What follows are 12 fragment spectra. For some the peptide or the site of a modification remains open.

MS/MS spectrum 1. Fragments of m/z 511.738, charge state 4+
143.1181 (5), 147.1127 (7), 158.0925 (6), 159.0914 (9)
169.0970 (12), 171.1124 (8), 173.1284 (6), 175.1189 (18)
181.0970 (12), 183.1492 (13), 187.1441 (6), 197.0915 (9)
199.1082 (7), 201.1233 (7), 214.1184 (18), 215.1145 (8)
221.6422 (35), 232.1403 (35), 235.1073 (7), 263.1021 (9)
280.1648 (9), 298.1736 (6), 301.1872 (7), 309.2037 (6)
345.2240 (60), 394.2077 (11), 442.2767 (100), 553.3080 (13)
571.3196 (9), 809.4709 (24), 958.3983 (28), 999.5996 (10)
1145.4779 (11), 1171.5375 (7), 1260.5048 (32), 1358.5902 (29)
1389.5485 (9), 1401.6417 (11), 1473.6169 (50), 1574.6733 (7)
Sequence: no peptide assigned

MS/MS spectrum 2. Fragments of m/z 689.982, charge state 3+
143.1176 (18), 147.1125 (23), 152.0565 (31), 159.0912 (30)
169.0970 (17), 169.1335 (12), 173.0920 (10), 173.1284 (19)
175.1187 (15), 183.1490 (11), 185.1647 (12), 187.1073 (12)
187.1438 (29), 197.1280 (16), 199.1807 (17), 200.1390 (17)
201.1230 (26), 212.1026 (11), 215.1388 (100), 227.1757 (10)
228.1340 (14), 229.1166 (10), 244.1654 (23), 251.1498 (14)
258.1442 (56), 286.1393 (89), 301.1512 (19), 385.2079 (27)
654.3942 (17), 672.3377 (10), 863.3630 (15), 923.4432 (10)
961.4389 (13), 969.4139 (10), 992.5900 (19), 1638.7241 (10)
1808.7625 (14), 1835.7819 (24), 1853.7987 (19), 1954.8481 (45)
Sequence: no peptide assigned

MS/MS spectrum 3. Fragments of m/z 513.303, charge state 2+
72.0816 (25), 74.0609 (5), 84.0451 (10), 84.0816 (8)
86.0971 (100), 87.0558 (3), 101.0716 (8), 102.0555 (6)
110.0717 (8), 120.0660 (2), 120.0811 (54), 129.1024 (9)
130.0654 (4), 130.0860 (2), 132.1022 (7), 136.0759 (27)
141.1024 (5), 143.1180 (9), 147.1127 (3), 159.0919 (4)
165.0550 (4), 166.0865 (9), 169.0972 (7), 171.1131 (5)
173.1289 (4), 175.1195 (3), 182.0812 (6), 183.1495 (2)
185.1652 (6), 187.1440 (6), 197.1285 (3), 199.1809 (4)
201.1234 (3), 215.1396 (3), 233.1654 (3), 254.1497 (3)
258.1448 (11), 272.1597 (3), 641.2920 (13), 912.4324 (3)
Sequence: unassigned

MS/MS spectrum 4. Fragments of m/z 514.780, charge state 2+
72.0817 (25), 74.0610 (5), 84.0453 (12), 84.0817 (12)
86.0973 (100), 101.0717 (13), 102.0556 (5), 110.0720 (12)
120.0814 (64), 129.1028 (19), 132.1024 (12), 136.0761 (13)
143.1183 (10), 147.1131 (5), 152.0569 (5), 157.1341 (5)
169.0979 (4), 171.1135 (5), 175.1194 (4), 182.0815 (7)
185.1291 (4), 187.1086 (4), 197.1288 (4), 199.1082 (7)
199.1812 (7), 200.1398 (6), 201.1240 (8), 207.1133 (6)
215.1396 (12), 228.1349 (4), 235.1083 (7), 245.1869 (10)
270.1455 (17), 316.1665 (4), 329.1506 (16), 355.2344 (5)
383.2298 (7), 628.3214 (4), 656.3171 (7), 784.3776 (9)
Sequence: FSHQGVQLI
Est. probability: 55%
Peak labels:
  72.0817 V immonium
  84.0453 Q-NH3 immonium
  86.0973 L/I immonium
  101.0717 Q immonium
  110.0720 H immonium
  120.0814 F immonium
  132.1024 y1+
  200.1398 int. VQ-CO
  207.1133 a2+
  228.1349 int. VQ
  235.1083 b2+
  245.1869 y2+
  355.2344 y3-H2O+
  628.3214 a6+
  656.3171 b6+
  784.3776 b7+

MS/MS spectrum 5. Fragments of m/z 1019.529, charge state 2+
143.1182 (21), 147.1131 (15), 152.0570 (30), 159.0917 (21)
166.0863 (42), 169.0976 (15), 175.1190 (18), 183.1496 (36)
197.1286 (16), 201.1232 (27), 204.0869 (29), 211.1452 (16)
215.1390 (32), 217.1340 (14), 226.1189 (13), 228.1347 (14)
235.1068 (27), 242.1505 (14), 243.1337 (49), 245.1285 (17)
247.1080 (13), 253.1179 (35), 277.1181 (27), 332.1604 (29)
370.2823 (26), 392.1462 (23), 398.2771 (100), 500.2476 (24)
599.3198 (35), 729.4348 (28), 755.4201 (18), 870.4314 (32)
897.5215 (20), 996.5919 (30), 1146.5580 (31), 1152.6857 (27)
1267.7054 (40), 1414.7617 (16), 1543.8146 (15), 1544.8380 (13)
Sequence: KVAVPFSPAVGVDFELESF
Est. probability: 99%
Molecular formula: C97H144N20O28 | Intensity explained: 52% | Bonds covered: 10 of 18
Peak labels:
  166.0863 y1+
  211.1452 b2-NH3+
  228.1347 int. AVG
  235.1068 y2-H2O+
  253.1179 y2+
  332.1604 int. PFS
  370.2823 a4+
  392.1462 int. DFE
  398.2771 b4+
  500.2476 int. PFSPA
  599.3198 int. PFSPAV
  729.4348 b7+
  897.5215 b9+
  996.5919 b10+
  1152.6857 b12+
  1267.7054 b13+
  1414.7617 b14+
  1543.8146 b15+

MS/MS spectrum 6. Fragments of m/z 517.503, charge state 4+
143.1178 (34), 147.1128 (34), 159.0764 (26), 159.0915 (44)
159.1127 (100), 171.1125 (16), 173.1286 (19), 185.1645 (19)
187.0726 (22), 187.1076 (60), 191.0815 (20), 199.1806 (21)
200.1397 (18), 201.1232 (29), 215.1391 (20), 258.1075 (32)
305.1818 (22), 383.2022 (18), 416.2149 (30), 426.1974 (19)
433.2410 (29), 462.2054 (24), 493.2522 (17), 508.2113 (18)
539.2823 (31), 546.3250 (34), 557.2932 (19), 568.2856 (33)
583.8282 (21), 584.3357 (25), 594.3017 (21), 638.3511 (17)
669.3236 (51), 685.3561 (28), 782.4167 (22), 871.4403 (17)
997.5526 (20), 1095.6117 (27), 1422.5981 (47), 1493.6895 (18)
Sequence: GEDVPLTEQTVSQVLQSAK with a calcium ion in place of two protons (+37.947 Da); the site is not settled
Est. probability: 40%
Peak labels:
  147.1128 y1+
  159.0764 a2+
  187.0726 b2+
  200.1397 y2-H2O+
  201.1232 y2-NH3+
  305.1818 y3+
  416.2149 y4-NH3+
  433.2410 y4+
  546.3250 y5+
  669.3236 y12-H2O++
  1422.5981 b13+

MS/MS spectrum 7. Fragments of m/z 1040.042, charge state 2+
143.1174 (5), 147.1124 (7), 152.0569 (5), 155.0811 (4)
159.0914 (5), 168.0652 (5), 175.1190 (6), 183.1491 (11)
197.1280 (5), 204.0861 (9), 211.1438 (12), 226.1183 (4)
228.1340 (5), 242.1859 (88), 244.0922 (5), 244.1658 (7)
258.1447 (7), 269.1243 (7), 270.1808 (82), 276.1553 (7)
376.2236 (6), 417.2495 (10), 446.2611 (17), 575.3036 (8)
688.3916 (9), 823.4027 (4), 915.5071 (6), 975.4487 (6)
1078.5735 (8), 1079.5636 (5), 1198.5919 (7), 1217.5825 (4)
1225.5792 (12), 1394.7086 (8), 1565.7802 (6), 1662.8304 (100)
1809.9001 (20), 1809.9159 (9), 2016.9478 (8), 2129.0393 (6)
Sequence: (+57.02)-VLFPGNSTQYNILEGLEK
Est. probability: 70%
Peak labels:
  147.1124 y1+
  155.0811 int. PG
  228.1340 int. NI
  242.1859 a2+
  258.1447 y2-H2O+
  269.1243 int. PGN
  270.1808 b2+
  276.1553 y2+
  417.2495 b3+
  446.2611 y4+
  575.3036 y5+
  688.3916 y6+
  823.4027 y15-NH3++
  915.5071 y8+
  1078.5735 y9+
  1394.7086 y12+
  1565.7802 y14+
  1662.8304 y15+
  1809.9001 y16+

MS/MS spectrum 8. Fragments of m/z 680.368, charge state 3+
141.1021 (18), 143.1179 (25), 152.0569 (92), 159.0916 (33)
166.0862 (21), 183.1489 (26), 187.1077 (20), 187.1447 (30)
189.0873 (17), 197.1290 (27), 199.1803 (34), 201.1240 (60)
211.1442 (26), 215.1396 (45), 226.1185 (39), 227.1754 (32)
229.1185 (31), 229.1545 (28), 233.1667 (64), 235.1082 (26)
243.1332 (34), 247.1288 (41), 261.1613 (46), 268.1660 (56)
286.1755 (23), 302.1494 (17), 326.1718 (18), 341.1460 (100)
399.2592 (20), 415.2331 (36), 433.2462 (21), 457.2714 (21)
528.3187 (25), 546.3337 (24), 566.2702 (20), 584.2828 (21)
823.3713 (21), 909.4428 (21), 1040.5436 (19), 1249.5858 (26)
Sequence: LFATLLPQDPTFHTPLDL
Est. probability: 90%
Molecular formula: C97H147N21O27 | Intensity explained: 43% | Bonds covered: 6 of 17
Peak labels:
  229.1185 y2-H2O+
  233.1667 a2+
  247.1288 y2+
  261.1613 b2+
  268.1660 int. ATL-H2O
  286.1755 int. ATL
  326.1718 int. PLD
  341.1460 int. PQD
  399.2592 int. ATLL
  415.2331 b4-H2O+
  433.2462 b4+
  457.2714 y4+
  528.3187 b5-H2O+
  546.3337 b5+
  584.2828 int. PTFHT
  1040.5436 y9+

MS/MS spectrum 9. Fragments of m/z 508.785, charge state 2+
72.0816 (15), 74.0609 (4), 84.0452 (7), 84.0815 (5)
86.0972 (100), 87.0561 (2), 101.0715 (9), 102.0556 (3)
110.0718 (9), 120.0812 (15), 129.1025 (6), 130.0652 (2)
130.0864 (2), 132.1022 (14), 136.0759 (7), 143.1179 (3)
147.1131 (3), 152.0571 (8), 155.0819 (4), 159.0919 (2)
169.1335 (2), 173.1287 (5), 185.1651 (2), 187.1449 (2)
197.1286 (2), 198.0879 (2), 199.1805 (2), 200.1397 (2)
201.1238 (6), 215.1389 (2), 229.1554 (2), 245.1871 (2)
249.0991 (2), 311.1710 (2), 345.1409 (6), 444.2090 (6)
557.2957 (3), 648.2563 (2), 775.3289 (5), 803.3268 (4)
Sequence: TDQVIQSLI
Est. probability: 75%
Peak labels:
  72.0816 V immonium
  74.0609 a1+
  84.0452 Q-NH3 immonium
  86.0972 L/I immonium
  101.0715 Q immonium
  132.1022 y1+
  173.1287 int. SL-CO
  201.1238 int. SL
  245.1871 y2+
  345.1409 b3+
  444.2090 b4+
  557.2957 b5+

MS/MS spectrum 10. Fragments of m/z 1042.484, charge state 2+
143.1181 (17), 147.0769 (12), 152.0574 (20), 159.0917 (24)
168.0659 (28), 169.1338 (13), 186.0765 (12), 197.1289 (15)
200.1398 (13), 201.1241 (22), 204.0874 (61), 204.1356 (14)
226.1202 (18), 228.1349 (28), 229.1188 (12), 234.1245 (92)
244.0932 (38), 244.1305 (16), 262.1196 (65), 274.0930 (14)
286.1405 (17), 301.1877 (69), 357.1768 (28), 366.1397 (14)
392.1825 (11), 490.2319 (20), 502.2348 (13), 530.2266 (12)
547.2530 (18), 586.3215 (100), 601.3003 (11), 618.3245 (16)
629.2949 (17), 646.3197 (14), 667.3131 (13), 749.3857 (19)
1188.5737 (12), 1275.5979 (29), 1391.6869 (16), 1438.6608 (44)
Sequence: (+57.02)-GFLDGVYSFEYYPSTPGK
Est. probability: 55%
Peak labels:
  201.1241 int. LD-CO
  204.1356 y2+
  229.1188 int. LD
  234.1245 a2+
  262.1196 b2+
  286.1405 int. LDG
  301.1877 y3+
  490.2319 b4+
  547.2530 b5+
  586.3215 y6+
  618.3245 a6+
  629.2949 y11-H2O++
  646.3197 b6+
  749.3857 y7+
  1188.5737 y10+
  1275.5979 y11+
  1438.6608 y12+

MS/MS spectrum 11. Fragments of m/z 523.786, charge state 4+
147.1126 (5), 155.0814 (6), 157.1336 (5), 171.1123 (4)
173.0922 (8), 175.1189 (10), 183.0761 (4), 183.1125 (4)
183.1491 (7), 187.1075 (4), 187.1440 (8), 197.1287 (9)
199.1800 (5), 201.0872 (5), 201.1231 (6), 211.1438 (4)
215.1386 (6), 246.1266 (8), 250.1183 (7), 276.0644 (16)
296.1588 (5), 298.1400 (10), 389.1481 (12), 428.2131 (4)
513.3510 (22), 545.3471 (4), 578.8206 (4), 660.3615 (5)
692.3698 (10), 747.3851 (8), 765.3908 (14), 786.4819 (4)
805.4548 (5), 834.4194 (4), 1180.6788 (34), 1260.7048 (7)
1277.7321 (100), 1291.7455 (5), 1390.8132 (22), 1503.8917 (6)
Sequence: EALDC(+57.02)ILPPTRPTDKPLR
Est. probability: 90%
Molecular formula: C91H154N26O28S | Intensity explained: 63% | Bonds covered: 7 of 17
Peak labels:
  173.0922 a2+
  175.1189 y1+
  183.0761 b2-H2O+
  183.1491 int. LP-CO
  201.0872 b2+
  211.1438 int. LP
  276.0644 int. DC(+57.02)
  296.1588 b3-H2O+
  389.1481 int. LDC(+57.02)
  513.3510 y4+
  1180.6788 y10+
  1260.7048 y11-NH3+
  1277.7321 y11+
  1390.8132 y12+
  1503.8917 y13+

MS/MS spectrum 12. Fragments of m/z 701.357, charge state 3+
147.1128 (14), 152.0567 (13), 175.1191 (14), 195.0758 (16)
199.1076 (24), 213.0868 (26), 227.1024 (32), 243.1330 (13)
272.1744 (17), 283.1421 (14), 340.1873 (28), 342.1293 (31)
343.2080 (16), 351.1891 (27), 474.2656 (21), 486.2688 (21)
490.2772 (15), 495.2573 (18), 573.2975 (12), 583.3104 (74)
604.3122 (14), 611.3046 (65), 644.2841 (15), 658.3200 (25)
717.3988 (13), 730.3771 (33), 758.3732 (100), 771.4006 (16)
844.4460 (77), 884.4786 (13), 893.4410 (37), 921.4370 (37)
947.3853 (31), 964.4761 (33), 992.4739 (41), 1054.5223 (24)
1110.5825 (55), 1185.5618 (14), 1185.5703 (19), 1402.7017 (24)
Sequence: (+57.02)-RHPYFYAPELLYYANK
Est. probability: 65%
Next best: RH(+57.02)PYFYAPELLYYANK (10%)
Positional isomers that this scan does not fully resolve.
Peak labels (first sequence):
  147.1128 y1+
  340.1873 int. PEL
  351.1891 b2+
  495.2573 y4+
  583.3104 a4+
  611.3046 b4+
  658.3200 y5+
  730.3771 a5+
  758.3732 b5+
  771.4006 y6+
  893.4410 a6+
  921.4370 b6+
  964.4761 a7+
  992.4739 b7+
  1110.5825 y9+

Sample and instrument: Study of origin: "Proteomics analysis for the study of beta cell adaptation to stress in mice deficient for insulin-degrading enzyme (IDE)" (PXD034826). The sample is from Mus musculus. The digest was prepared with trypsin. Data were collected on timsTOF. Where isotope peaks gave a fragment's charge, it was converted to its singly charged m/z.